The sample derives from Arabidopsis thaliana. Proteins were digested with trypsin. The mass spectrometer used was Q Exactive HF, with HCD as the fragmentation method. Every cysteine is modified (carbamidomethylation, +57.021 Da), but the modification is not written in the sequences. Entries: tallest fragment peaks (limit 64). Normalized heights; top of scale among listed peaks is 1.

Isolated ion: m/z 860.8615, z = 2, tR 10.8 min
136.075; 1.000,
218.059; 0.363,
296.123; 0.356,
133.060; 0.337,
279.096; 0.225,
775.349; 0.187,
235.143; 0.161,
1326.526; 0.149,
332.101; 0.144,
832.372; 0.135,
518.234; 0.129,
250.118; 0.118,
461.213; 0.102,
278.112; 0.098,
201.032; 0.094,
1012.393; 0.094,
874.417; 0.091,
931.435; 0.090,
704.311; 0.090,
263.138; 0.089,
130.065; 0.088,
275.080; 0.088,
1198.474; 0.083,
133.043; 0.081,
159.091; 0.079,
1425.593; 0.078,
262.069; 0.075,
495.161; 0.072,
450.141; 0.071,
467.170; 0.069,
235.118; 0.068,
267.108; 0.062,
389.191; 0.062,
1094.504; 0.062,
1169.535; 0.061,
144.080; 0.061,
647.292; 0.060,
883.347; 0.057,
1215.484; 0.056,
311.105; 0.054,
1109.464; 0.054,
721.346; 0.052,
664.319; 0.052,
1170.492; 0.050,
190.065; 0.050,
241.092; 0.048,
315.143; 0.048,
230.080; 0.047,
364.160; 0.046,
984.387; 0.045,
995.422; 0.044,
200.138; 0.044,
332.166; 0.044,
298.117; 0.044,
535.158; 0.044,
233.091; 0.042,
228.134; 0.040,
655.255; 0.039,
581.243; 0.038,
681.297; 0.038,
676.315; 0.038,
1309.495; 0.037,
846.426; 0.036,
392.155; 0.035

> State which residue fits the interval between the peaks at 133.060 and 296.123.
The gap is 163.063, which matches tyrosine (Y), residue mass 163.063.

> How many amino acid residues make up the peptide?
14 amino acid residues.

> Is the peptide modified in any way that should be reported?
The answer is no.

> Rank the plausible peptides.
GCNYGPPHEWQVYN
Estimated confidence: high, 99%
Other possibilities: n/a

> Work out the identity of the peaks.
133.060 [y1]; 296.123 [y2]; 1169.535 [y9]; 218.059 [b2]; 332.101 [b3]; 495.161 [b4]; 883.347 [b8]; 1012.393 [b9]; 1198.474 [b10]; 1326.526 [b11]; 1425.593 [b12]; 278.112 [y2-H2O]; 279.096 [y2-NH3]; 535.158 [b5-NH3]; 1309.495 [b11-NH3]; 655.255 [b11-NH3++]; 190.065 [a2]; 467.170 [a4]; 200.138 [internal QV-CO]; 228.134 [internal QV]; 235.118 [internal PH]; 235.143 [internal VY-CO]; 263.138 [internal VY]; 267.108 [internal HE]; 275.080 [internal CN]; 315.143 [internal WQ]; 364.160 [internal PHE]; 389.191 [internal GPPH]; 461.213 [internal PPHE]; 581.243 [internal HEWQ]; 647.292 [internal PPHEW]; 775.349 [internal PPHEWQ]; 133.043 [immonium C(cam)]; 136.075 [immonium Y]; 159.091 [immonium W]

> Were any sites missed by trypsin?
The peptide contains none.

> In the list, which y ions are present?
y1, y2 and y9.